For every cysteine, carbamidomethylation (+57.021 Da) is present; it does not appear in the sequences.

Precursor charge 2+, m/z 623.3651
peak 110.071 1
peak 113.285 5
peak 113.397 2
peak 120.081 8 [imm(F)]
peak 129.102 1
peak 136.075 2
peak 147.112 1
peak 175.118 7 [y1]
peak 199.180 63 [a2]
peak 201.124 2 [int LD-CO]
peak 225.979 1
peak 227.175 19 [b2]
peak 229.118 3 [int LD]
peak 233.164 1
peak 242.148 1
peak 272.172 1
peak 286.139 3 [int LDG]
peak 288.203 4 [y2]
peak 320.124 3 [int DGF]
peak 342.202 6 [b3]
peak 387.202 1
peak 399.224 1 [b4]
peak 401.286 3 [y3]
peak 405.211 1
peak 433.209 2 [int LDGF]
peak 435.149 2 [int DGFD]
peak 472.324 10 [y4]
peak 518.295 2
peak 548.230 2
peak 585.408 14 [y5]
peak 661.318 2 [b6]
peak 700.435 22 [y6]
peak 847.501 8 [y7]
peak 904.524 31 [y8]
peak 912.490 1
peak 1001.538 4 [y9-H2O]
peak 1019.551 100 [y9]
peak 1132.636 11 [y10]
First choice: LLDGFDIALLR
How sure: confident
Mods: none
Formula: C58H96N14O16
Precursor mass error: +2.2 ppm
Backbone bonds with an ion: 10 of 10
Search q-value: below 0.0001

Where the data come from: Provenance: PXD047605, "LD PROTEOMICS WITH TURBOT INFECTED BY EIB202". The sample under study is from Scophthalmus maximus. enzyme=trypsin. MS instrument: Q Exactive HF | fragmentation: HCD.